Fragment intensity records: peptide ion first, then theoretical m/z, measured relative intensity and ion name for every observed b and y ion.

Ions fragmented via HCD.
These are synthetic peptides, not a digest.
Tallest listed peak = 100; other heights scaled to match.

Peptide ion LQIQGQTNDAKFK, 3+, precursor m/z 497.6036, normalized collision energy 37
147.113[20.0] = y1
242.150[100.0] = b2
247.160[2.0] = y4^2
294.181[43.0] = y2
355.234[9.0] = b3
412.219[1.0] = y7^2
422.276[17.0] = y3
483.293[3.0] = b4
493.313[29.0] = y4
504.759[3.0] = y9^2
540.314[3.0] = b5
568.788[3.0] = y10^2
608.340[19.0] = y5
625.330[1.0] = y11^2
722.383[19.0] = y6
823.431[28.0] = y7
951.489[2.0] = y8
1008.511[37.0] = y9
1136.569[3.0] = y10

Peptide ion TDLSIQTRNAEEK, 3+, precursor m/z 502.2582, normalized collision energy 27
147.113[3.0] = y1
217.082[25.0] = b2
276.155[6.0] = y2
330.166[3.0] = b3
417.198[1.0] = b4
424.217[1.0] = y7^2
488.246[6.0] = y8^2
544.788[17.0] = y9^2
588.304[61.0] = y10^2
644.846[100.0] = y11^2
702.360[32.0] = y12^2
975.485[1.0] = y8

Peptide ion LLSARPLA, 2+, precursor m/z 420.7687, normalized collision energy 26
203.139[18.0] = y2
271.176[8.0] = b5^2
300.192[9.0] = y3
319.703[39.0] = b6^2
364.227[2.0] = y7^2
376.245[6.0] = b7^2
541.346[33.0] = b5
638.398[14.0] = b6
727.446[100.0] = y7
751.482[15.0] = b7

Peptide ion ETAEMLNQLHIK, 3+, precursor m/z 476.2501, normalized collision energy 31
147.113[28.0] = y1
231.098[7.0] = b2
255.674[2.0] = y4^2
260.197[26.0] = y2
302.135[8.0] = b3
319.703[3.0] = y5^2
376.724[14.0] = y6^2
397.256[41.0] = y3
431.177[5.0] = b4
433.266[33.0] = y7^2
498.787[41.0] = y8^2
510.340[31.0] = y4
562.218[2.0] = b5
563.308[16.0] = y9^2
598.826[13.0] = y10^2
638.398[29.0] = y5
649.350[2.0] = y11^2
752.441[100.0] = y6
865.525[43.0] = y7
996.566[19.0] = y8
1125.609[3.0] = y9

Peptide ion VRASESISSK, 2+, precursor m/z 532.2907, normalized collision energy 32
147.113[77.0] = y1
234.145[88.0] = y2
321.177[100.0] = y3
415.722[17.0] = b8^2
543.289[24.0] = b5
630.321[96.0] = b6
743.405[79.0] = b7
808.405[28.0] = y8
830.437[96.0] = b8
917.469[42.0] = b9

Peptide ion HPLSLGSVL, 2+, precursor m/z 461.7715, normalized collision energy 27
132.102[76.4] = y1
231.170[17.2] = y2
235.119[21.5] = b2
303.174[1.1] = b6^2
346.690[6.5] = b7^2
348.203[2.1] = b3
435.235[6.5] = b4
548.319[9.7] = b5
605.341[21.5] = b6
692.373[100.0] = b7
791.441[46.2] = b8

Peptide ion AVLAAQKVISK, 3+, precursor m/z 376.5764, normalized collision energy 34
147.113[48.0] = y1
171.113[79.0] = b2
234.145[100.0] = y2
284.197[11.0] = b3
287.700[1.0] = y5^2
347.229[46.0] = y3
351.729[10.0] = y6^2
355.234[3.0] = b4
387.248[59.0] = y7^2
422.766[80.0] = y8^2
446.297[43.0] = y4
479.308[20.0] = y9^2
574.392[42.0] = y5
702.451[20.0] = y6
773.488[42.0] = y7
844.525[30.0] = y8
957.609[1.0] = y9

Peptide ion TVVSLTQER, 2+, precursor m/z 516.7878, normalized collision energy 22
175.119[2.0] = y1
201.123[100.0] = b2
300.192[23.0] = b3
304.162[3.0] = y2
323.680[1.0] = y5^2
387.224[5.0] = b4
416.730[39.0] = y7^2
432.220[6.0] = y3
466.264[2.0] = y8^2
500.308[3.0] = b5
533.268[27.0] = y4
646.352[13.0] = y5
733.384[54.0] = y6
832.452[91.0] = y7